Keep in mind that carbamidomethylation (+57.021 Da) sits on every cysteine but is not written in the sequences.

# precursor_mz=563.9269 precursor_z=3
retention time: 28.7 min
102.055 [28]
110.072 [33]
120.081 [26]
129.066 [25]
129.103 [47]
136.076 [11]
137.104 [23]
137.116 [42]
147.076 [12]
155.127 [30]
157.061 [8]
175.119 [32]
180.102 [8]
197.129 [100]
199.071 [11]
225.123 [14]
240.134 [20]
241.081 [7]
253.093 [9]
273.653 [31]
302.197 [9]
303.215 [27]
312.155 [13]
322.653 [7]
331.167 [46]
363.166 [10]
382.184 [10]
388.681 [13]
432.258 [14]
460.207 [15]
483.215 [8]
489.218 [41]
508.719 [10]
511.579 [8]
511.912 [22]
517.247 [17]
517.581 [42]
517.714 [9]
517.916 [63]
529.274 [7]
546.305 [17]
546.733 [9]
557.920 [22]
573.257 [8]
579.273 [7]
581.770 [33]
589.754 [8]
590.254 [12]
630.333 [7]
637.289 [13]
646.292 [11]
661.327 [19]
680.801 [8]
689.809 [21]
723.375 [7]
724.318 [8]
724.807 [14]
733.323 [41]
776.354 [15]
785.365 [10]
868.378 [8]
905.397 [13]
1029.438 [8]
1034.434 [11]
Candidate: [-17.0265]-QISSEKEEDDNEKR (firm)
Mods: cyclisation to pyroglutamate on the N-terminus
Precursor error: +5.9 ppm
Intensity explained: 54%
Cleavages seen: 12 of 13
From protein: Protein CDV3 homolog (CDV3, Q9UKY7)
Protein's organism: Homo sapiens
Neutral mass: 1688.759 Da
Order not shown by the fragments: Q1-I2
Annotation:
mz,ion
102.055,imm(E)
175.119,y_1
197.129,a_2
225.123,b_2
273.653,y_4++
303.215,y_2
312.155,b_3
322.653,y_5-NH3++
331.167,y_5++
388.681,y_6++
432.258,y_3
460.207,y_11+++
489.218,y_12+++
508.719,y_8-H2O++
529.274,y_4-NH3
546.305,y_4
557.920,prec-H2O+++
573.257,y_9-NH3++
581.770,y_9++
637.289,y_10-H2O++
646.292,y_10++
661.327,y_5
680.801,y_11-H2O++
689.809,y_11++
724.318,y_12-H2O++
724.807,y_12-NH3++
733.323,y_12++
776.354,y_6
785.365,b_7
905.397,y_7
1029.438,b_9
1034.434,y_8

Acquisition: The sample comes from Homo sapiens. Recorded for this sample: material: formalin-fixed paraffin-embedded tumor tissue; clinical group: diffuse large B-cell lymphoma; mixed: patient tumor and super-SILAC cell line standard; extract: tryptic peptides, strong anion exchange fractionation. The technique used to fragment the peptides was HCD.